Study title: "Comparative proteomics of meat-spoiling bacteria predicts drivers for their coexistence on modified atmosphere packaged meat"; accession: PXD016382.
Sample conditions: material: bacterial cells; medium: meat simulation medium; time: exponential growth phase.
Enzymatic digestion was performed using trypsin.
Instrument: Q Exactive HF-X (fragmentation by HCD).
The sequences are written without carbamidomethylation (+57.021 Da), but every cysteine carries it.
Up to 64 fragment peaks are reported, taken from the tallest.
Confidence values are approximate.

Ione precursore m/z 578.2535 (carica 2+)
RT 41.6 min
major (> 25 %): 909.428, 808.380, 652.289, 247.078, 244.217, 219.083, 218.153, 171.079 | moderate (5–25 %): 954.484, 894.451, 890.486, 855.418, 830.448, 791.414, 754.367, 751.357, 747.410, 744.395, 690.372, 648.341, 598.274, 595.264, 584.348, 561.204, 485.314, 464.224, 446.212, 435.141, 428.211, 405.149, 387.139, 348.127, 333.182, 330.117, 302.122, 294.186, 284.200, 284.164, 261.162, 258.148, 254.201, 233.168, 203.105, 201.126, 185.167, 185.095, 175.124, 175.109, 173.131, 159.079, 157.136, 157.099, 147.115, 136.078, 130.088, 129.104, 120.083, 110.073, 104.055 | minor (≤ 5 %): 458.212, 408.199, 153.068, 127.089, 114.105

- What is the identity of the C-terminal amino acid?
  Lysine, symbol K.

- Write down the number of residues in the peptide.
  The peptide is 11 residues long.

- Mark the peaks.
  104.055 (immonium M), 129.104 (y1-H2O), 130.088 (y1-NH3), 147.115 (y1), 157.099 (internal GV), 159.079 (internal TG), 201.126 (y2-NH3), 218.153 (y2), 219.083 (a2), 247.078 (b2), 258.148 (internal TGV), 330.117 (b3-H2O), 333.182 (y3), 348.127 (b3), 387.139 (b4-H2O), 405.149 (b4), 435.141 (internal GMMD), 446.212 (y4-H2O), 464.224 (y4), 595.264 (y5), 652.289 (y6), 751.357 (y7), 808.380 (y8), 909.428 (y9)

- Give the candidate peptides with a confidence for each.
    DMTGVGMMDAK (prob. 99%)

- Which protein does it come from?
  Elongation factor Ts (tsf, A0AAW8RBL8, Carnobacterium divergens), residues 14 to 24 (not unique: other genes encoding it, 1).

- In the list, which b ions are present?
  b2, b3 and b4.